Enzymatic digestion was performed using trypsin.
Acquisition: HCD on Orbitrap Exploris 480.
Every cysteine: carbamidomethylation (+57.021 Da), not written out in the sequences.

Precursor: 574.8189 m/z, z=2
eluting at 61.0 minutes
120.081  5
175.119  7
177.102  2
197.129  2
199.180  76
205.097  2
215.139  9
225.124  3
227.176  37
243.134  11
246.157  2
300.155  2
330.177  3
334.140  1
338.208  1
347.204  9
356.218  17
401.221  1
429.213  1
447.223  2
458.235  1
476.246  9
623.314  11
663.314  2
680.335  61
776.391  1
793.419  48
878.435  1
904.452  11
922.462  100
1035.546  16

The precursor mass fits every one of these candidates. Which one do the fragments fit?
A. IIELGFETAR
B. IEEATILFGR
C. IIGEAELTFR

A - IIELGFETAR.

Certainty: confident
Labelled peaks: 120.081 = imm. F, 175.119 = y1+, 177.102 = int. GF-CO, 199.180 = a2+, 205.097 = int. GF, 215.139 = int. IE-CO, 225.124 = int. IE-H2O, 227.176 = b2+, 243.134 = int. IE, 246.157 = y2+, 300.155 = int. ELG, 330.177 = y3-NH3+, 334.140 = int. GFE, 338.208 = b3-H2O+, 347.204 = y3+, 356.218 = b3+, 447.223 = int. ELGF, 458.235 = y4-H2O+, 476.246 = y4+, 623.314 = y5+, 663.314 = y6-NH3+, 680.335 = y6+, 776.391 = y7-NH3+, 793.419 = y7+, 904.452 = y8-H2O+, 922.462 = y8+, 1035.546 = y9+